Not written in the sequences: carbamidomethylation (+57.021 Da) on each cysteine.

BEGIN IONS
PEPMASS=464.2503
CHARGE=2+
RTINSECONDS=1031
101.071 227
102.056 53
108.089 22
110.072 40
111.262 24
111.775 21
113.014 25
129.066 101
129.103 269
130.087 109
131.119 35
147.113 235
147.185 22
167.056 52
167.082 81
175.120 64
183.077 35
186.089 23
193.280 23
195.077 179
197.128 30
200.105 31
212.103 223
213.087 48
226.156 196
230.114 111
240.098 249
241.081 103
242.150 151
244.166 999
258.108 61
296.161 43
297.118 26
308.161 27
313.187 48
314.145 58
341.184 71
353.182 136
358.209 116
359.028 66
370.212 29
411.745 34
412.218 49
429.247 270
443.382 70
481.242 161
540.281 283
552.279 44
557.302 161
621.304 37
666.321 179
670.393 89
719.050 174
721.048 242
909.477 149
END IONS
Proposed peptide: QELQANPK
Reliability: 0.99
Other possibilities: -
Modified residues: none; Molecular formula: C39H66N12O14; Theoretical neutral mass: 926.4821 Da; Precursor error: +4.2 ppm; Explained intensity: 73%; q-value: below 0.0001; Observed mass: 926.486 Da; Residues the ladder does not order: Q1-E2
Fragment assignments: [(101.071, "a1"), (102.056, "imm(E)"), (129.103, "y1-H2O"), (130.087, "y1-NH3"), (147.113, "y1"), (186.089, "int(AN)"), (200.105, "int(QA)"), (212.103, "int(NP)"), (226.156, "y2-H2O"), (230.114, "a2"), (240.098, "b2-H2O"), (241.081, "b2-NH3"), (242.150, "int(LQ)"), (244.166, "y2"), (258.108, "b2"), (313.187, "int(LQA)"), (314.145, "int(QAN)"), (341.184, "y3-NH3"), (353.182, "b3-H2O"), (358.209, "y3"), (412.218, "y4-NH3"), (429.247, "y4"), (481.242, "b4-H2O"), (540.281, "y5-NH3"), (552.279, "b5-H2O"), (557.302, "y5"), (666.321, "b6-H2O"), (670.393, "y6")]

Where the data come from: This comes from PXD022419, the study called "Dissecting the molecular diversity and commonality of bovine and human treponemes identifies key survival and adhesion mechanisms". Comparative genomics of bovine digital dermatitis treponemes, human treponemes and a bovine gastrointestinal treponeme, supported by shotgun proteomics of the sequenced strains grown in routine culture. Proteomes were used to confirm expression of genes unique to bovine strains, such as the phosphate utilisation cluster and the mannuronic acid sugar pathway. Conditions of this sample: material: cell pellet. Protease: trypsin. What were the spectra measured on? Q Exactive.